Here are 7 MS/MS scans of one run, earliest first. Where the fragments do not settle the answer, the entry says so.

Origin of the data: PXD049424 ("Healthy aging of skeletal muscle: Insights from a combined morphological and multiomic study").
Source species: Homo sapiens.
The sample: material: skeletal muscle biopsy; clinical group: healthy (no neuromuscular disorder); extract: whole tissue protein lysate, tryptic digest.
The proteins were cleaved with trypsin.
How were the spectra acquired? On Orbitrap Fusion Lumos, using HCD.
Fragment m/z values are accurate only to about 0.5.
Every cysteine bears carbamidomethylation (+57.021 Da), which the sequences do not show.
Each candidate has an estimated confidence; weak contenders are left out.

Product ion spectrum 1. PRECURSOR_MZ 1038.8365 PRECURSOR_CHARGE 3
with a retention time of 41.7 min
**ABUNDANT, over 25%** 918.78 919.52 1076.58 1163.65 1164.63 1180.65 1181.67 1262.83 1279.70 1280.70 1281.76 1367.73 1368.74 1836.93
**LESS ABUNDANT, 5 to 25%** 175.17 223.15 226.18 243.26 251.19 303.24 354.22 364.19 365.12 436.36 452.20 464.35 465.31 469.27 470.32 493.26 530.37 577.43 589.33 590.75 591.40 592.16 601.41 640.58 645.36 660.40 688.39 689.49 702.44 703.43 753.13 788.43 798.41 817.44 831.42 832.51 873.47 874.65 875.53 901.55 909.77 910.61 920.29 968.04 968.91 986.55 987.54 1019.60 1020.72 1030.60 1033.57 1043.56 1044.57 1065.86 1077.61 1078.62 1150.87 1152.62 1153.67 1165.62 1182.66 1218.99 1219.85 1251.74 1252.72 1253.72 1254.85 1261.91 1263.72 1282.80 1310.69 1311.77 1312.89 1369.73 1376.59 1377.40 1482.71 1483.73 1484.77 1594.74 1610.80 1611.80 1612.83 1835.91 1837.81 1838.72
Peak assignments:
| m/z | ion |
|---|---|
| 175.17 | y1 |
| 303.24 | y2 |
| 530.37 | y4 |
| 601.41 | y5 |
| 702.44 | y6 |
| 831.42 | y7 |
| 1019.60 | y9 |
| 1076.58 | y10 |
| 1163.65 | y11 |
| 1310.69 | y12 |
| 1367.73 | y13 |
| 1482.71 | y14 |
| 1610.80 | y15 |
| 1835.91 | y17 |
| 918.78 | y17++ |
| 1218.99 | y23++ |
| 1311.77 | y25++ |
| 251.19 | b2 |
| 364.19 | b3 |
| 493.26 | b4 |
| 873.47 | b8 |
| 986.55 | b9 |
| 1043.56 | b10 |
| 1180.65 | b11 |
| 1279.70 | b12 |
| 640.58 | b12++ |
| 753.13 | b14++ |
| 874.65 | b16++ |
| 901.55 | y8-NH3 |
| 798.41 | b7-H2O |
| 223.15 | a2 |
| 788.43 | a7 |
| 1152.62 | a11 |
| 1251.74 | a12 |
| 1376.59 | y26++ or b13 |
| 703.43 | y6 13C |
| 1044.57 | b10 13C |
| 1077.61 | y10 13C |
| 1164.63 | y11 13C |
| 1611.80 | y15 13C |
Rank 1: SYIEVSHGLGHVPQQN[Deamidated]GFSGTSETANIQR - very likely, 85%
Modified residues: deamidation on N16
Organism: Homo sapiens

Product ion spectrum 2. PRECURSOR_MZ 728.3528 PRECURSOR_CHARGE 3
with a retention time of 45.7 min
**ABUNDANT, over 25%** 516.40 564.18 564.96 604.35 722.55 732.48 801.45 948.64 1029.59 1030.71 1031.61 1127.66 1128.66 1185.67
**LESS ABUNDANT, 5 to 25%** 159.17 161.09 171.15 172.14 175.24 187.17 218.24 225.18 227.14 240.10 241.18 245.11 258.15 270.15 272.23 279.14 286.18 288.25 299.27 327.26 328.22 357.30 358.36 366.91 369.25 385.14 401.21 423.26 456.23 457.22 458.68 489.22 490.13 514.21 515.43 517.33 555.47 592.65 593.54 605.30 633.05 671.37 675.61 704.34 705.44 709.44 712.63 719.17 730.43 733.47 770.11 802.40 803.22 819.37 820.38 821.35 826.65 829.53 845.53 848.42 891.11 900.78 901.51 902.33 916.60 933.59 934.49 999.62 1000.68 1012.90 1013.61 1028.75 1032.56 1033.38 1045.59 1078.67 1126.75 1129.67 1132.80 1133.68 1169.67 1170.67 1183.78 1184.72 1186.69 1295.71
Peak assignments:
| m/z | ion |
|---|---|
| 161.09 | y1 |
| 489.22 | y4 |
| 604.35 | y5 |
| 732.48 | y6 |
| 845.53 | y7 |
| 916.60 | y8 |
| 1045.59 | y9 |
| 1132.80 | y10 |
| 1295.71 | y11 |
| 712.63 | y12++ |
| 770.11 | y13++ |
| 826.65 | y14++ |
| 891.11 | y15++ |
| 948.64 | y16++ |
| 159.17 | b2 |
| 288.25 | b3 |
| 272.23 | y2-H2O |
| 270.15 | b3-H2O |
| 722.55 | prec-H2O+++ |
| 605.30 | y5 13C |
| 733.47 | y6 13C |
| 1133.68 | y10 13C |
Rank 1: GTEDELDKYSEALKDAQEK[Methyl] - toss-up, 45%; else GTEDELDKYSEALKDAQE[Methyl]K - toss-up, 40%

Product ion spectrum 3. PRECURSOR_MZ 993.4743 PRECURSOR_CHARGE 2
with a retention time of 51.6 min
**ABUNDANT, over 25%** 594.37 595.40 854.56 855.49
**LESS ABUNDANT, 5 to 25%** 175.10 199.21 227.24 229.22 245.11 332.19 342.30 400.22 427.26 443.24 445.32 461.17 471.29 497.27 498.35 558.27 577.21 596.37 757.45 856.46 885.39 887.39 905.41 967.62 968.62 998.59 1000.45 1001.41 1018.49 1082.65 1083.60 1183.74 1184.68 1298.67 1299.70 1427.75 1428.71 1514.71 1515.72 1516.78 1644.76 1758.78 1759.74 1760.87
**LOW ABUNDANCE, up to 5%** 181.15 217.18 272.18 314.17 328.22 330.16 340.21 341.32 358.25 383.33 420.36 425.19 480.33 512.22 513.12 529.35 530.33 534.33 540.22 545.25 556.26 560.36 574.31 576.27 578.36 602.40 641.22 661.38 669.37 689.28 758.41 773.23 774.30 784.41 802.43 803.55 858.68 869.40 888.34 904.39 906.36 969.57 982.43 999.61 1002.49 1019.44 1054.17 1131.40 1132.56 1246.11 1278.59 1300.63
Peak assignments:
| m/z | ion |
|---|---|
| 175.10 | y1 |
| 400.22 | y3 |
| 497.27 | y4 |
| 594.37 | y5 |
| 757.45 | y6 |
| 854.56 | y7 |
| 967.62 | y8 |
| 1082.65 | y9 |
| 1183.74 | y10 |
| 1298.67 | y11 |
| 1427.75 | y12 |
| 1514.71 | y13 |
| 1758.78 | y15 |
| 227.24 | b2 |
| 342.30 | b3 |
| 471.29 | b4 |
| 558.27 | b5 |
| 802.43 | b7 |
| 1018.49 | b9 |
| 383.33 | y3-NH3 |
| 480.33 | y4-NH3 |
| 669.37 | b6-H2O |
| 784.41 | b7-H2O |
| 885.39 | b8-H2O |
| 1000.45 | b9-H2O |
| 199.21 | a2 |
| 314.17 | a3 |
| 443.24 | a4 |
| 530.33 | a5 |
| 498.35 | y4 13C |
| 595.40 | y5 13C |
| 758.41 | y6 13C |
| 855.49 | y7 13C |
| 968.62 | y8 13C |
| 1001.41 | b9-H2O 13C |
| 1019.44 | b9 13C |
| 1083.60 | y9 13C |
| 1184.68 | y10 13C |
| 1299.70 | y11 13C |
| 1428.71 | y12 13C |
Rank 1: ILDESEDTDLPYPPPQR at M+1 - long shot, 35%

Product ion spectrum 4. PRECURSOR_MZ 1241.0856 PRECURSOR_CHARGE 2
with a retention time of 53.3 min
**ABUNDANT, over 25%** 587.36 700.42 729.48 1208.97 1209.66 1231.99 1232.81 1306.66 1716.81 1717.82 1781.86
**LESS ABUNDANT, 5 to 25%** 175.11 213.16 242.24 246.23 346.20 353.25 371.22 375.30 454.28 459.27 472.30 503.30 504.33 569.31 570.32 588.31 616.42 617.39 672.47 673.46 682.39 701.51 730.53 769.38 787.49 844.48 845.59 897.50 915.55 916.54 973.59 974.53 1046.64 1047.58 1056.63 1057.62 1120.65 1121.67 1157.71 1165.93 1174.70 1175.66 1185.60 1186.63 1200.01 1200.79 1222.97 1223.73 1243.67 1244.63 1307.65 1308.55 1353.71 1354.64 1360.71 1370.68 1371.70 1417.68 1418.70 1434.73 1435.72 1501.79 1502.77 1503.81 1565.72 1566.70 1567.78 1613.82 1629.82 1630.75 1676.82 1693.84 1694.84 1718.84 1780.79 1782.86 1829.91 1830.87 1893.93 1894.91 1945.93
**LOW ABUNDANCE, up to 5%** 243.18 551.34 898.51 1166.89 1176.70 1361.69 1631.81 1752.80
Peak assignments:
| m/z | ion |
|---|---|
| 175.11 | y1 |
| 246.23 | y2 |
| 375.30 | y3 |
| 503.30 | y4 |
| 616.42 | y5 |
| 729.48 | y6 |
| 844.48 | y7 |
| 973.59 | y8 |
| 1120.65 | y9 |
| 1306.66 | y11 |
| 1434.73 | y12 |
| 1565.72 | y13 |
| 1693.84 | y14 |
| 1780.79 | y15 |
| 1893.93 | y16 |
| 242.24 | b2 |
| 371.22 | b3 |
| 472.30 | b4 |
| 587.36 | b5 |
| 700.42 | b6 |
| 787.49 | b7 |
| 915.55 | b8 |
| 1046.64 | b9 |
| 1174.70 | b10 |
| 1360.71 | b12 |
| 1417.68 | y12-NH3 |
| 1676.82 | y14-NH3 |
| 353.25 | b3-H2O |
| 454.28 | b4-H2O |
| 569.31 | b5-H2O |
| 682.39 | b6-H2O |
| 769.38 | b7-H2O |
| 897.50 | b8-H2O |
| 1157.71 | b10-NH3 |
| 672.47 | a6 |
| 504.33 | y4 13C |
| 588.31 | b5 13C |
| 617.39 | y5 13C |
| 701.51 | b6 13C |
| 730.53 | y6 13C |
| 845.59 | y7 13C |
| 916.54 | b8 13C |
| 974.53 | y8 13C |
| 1047.58 | b9 13C |
| 1121.67 | y9 13C |
| 1175.66 | b10 13C |
| 1307.65 | y11 13C |
| 1361.69 | b12 13C |
| 1418.70 | y12-NH3 13C |
| 1435.72 | y12 13C |
| 1694.84 | y14 13C |
Rank 1: KLETDISQMQGEM[Oxidation]EDILQEAR at M+1 - likely, 75%; else KLETDISQMQ[Deamidated]GEM[Oxidation]EDILQEAR - long shot, 15%
Organism: Homo sapiens

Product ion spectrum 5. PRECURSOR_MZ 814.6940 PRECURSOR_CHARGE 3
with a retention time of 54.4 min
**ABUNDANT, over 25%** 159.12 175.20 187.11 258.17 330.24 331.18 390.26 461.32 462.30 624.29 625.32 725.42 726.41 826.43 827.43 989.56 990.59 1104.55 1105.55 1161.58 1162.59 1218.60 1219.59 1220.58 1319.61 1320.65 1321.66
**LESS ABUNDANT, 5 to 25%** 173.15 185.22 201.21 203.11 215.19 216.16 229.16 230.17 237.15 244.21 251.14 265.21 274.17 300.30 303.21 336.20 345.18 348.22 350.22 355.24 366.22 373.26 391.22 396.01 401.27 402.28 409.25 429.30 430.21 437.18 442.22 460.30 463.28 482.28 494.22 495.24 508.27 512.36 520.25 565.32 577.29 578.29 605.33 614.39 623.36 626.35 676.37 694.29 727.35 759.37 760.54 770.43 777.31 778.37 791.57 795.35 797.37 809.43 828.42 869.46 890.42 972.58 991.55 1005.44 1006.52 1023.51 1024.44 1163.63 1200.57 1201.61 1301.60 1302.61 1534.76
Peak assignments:
| m/z | ion |
|---|---|
| 175.20 | y1 |
| 303.21 | y2 |
| 390.26 | y3 |
| 461.32 | y4 |
| 624.29 | y5 |
| 725.42 | y6 |
| 826.43 | y7 |
| 989.56 | y8 |
| 1104.55 | y9 |
| 1161.58 | y10 |
| 1218.60 | y11 |
| 1319.61 | y12 |
| 187.11 | b2 |
| 258.17 | b3 |
| 345.18 | b4 |
| 460.30 | b5 |
| 623.36 | b6 |
| 694.29 | b7 |
| 795.35 | b8 |
| 1023.51 | b10 |
| 373.26 | y3-NH3 |
| 809.43 | y7-NH3 |
| 1302.61 | y12-NH3 |
| 442.22 | b5-H2O |
| 777.31 | b8-H2O |
| 890.42 | b9-H2O |
| 1005.44 | b10-H2O |
| 159.12 | a2 |
| 230.17 | a3 |
| 391.22 | y3 13C |
| 462.30 | y4 13C |
| 625.32 | y5 13C |
| 990.59 | y8 13C |
Rank 1: GEASDYATLDVTGGDYTTYASQR at M+1 - very likely, 85%
Modified residues: none
Organism: Homo sapiens

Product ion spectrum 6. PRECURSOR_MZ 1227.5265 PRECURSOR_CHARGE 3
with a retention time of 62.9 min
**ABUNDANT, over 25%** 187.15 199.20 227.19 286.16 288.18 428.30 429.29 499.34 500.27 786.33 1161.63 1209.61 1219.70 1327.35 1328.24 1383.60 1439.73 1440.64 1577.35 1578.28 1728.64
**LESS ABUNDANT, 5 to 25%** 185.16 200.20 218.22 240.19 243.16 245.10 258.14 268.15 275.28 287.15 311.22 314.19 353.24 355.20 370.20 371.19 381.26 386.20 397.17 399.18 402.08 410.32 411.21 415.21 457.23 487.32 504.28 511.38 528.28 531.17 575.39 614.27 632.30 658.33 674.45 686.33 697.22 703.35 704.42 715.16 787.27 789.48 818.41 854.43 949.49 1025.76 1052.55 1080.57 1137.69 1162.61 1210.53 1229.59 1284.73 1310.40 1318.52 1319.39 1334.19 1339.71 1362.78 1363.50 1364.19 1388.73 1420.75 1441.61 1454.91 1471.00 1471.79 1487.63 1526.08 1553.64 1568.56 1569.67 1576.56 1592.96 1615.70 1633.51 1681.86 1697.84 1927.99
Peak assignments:
| m/z | ion |
|---|---|
| 275.28 | y2 |
| 504.28 | y4 |
| 575.39 | y5 |
| 288.18 | y5++ |
| 703.35 | y6 |
| 818.41 | y7 |
| 949.49 | y8 |
| 1080.57 | y9 |
| 1209.61 | y10 |
| 1439.73 | y12 |
| 1681.86 | y14 |
| 1327.35 | y23++ |
| 1362.78 | y24++ |
| 1471.00 | y26++ |
| 1697.84 | y30++ |
| 187.15 | b2 |
| 286.16 | b3 |
| 399.18 | b4 |
| 528.28 | b5 |
| 1569.67 | b15 |
| 1927.99 | b18 |
| 487.32 | y4-NH3 |
| 268.15 | b3-H2O |
| 381.26 | b4-H2O |
| 704.42 | y6 13C |
| 1210.53 | y10 13C |
Rank 1: EGVIEPDTDAPQEMGDENAEITEEMMDQANDKK at M+1 - likely, 70%; else EGVIEPDTDAPQEMGDEN[Deamidated]AEITEEMMDQANDKK - long shot, 5%

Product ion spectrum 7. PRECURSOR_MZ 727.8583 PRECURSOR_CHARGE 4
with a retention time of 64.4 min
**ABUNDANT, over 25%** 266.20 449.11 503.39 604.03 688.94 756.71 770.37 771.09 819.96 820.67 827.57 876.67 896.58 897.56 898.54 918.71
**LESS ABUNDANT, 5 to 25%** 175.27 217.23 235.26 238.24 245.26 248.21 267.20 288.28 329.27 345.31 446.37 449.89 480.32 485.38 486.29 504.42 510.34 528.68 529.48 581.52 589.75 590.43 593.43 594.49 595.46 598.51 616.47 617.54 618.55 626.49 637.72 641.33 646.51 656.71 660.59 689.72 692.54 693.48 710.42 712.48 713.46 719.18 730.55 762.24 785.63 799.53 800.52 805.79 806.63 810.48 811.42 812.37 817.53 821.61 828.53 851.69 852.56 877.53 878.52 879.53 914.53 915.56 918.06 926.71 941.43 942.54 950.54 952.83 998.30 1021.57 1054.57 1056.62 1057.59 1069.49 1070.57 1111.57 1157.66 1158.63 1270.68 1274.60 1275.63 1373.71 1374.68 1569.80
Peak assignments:
| m/z | ion |
|---|---|
| 175.27 | y1 |
| 288.28 | y2 |
| 345.31 | y3 |
| 446.37 | y4 |
| 503.39 | y5 |
| 616.47 | y6 |
| 730.55 | y7 |
| 799.53 | y8 |
| 896.58 | y9 |
| 1056.62 | y10 |
| 1157.66 | y11 |
| 1270.68 | y12 |
| 756.71 | y20+++ |
| 266.20 | b3 |
| 510.34 | b5 |
| 641.33 | b6 |
| 827.57 | b7 |
| 941.43 | b8 |
| 1069.49 | b9 |
| 604.03 | b10++ |
| 660.59 | b11++ |
| 688.94 | b12++ |
| 770.37 | b13++ |
| 819.96 | b14++ |
| 876.67 | b15++ |
| 485.38 | y5-H2O |
| 712.48 | y7-H2O |
| 713.46 | y7-NH3 |
| 879.53 | y9-NH3 |
| 248.21 | b3-H2O |
| 918.06 | b16-H2O++ |
| 238.24 | a3 |
| 504.42 | y5 13C |
| 617.54 | y6 13C |
| 828.53 | b7 13C |
| 942.54 | b8 13C |
| 1070.57 | b9 13C |
Rank 1: AGHPFMWNQHLGYVLTCPS[Dehydrated]NLGTGLR - likely, 80%